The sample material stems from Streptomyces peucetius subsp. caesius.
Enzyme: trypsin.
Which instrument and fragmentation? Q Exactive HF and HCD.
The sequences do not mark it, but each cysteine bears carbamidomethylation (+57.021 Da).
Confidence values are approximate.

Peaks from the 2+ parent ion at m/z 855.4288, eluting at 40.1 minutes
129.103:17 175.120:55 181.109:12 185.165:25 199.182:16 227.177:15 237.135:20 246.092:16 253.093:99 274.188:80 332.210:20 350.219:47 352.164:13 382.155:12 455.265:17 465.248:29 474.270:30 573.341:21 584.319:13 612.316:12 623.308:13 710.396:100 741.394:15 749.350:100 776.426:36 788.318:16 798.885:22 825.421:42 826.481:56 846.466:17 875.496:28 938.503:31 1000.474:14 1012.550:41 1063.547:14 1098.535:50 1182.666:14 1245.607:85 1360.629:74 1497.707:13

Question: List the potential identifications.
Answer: LVHDFCLDHVAEVR, 0.99

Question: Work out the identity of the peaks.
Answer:
175.120 → y1
185.165 → a2
237.135 → int VH
253.093 → int HD
274.188 → y2
332.210 → b3-18
350.219 → b3
352.164 → int VHD
465.248 → b4
474.270 → y4
573.341 → y5
584.319 → a5
612.316 → b5
623.308 → y10^2
710.396 → y6
749.350 → y12^2
798.885 → y13^2
825.421 → y7
938.503 → y8
1000.474 → b8
1098.535 → y9
1245.607 → y10
1360.629 → y11
1497.707 → y12

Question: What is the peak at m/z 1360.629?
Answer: m/z 1360.629 is due to y11, that is, the last 11 residues (DFCLDHVAEVR), charge 1+.